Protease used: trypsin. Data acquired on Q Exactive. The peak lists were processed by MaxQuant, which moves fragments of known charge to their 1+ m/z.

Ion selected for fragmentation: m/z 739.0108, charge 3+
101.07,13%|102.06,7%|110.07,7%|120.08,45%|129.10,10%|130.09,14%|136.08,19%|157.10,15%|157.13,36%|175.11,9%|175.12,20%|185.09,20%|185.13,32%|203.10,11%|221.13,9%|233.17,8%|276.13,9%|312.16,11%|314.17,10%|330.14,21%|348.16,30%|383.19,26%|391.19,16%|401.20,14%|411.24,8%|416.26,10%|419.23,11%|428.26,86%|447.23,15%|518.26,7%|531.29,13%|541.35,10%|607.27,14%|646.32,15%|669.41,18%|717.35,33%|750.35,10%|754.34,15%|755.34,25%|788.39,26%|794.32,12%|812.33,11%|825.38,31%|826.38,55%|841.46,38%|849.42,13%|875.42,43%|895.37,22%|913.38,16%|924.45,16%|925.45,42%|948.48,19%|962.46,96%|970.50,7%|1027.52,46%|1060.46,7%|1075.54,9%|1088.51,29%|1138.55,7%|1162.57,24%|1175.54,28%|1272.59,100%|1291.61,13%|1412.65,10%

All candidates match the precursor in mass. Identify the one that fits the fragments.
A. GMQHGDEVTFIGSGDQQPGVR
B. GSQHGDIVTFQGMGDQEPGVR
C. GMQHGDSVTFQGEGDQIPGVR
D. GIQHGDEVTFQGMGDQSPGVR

Option C, GMQHGDSVTFQGEGDQIPGVR. Matched b and y fragment ions: 2 for A, 3 for B, 10 for C and 2 for D.

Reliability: 99%
Identified fragments: 428.26 [y4] | 1027.52 [y10] | 120.08 [imm. F] | 841.46 [y8] | 895.37 [b9-H2O] | 175.12 [y1] | 669.41 [y6] | 913.38 [b9] | 101.07 [imm. Q] | 794.32 [b8-H2O] | 812.33 [b8] | 541.35 [y5] | 411.24 [y4-NH3] | 1060.46 [b10] | 970.50 [y9] | 1138.55 [y11-NH3] | 102.06 [imm. E] | 110.07 [imm. H]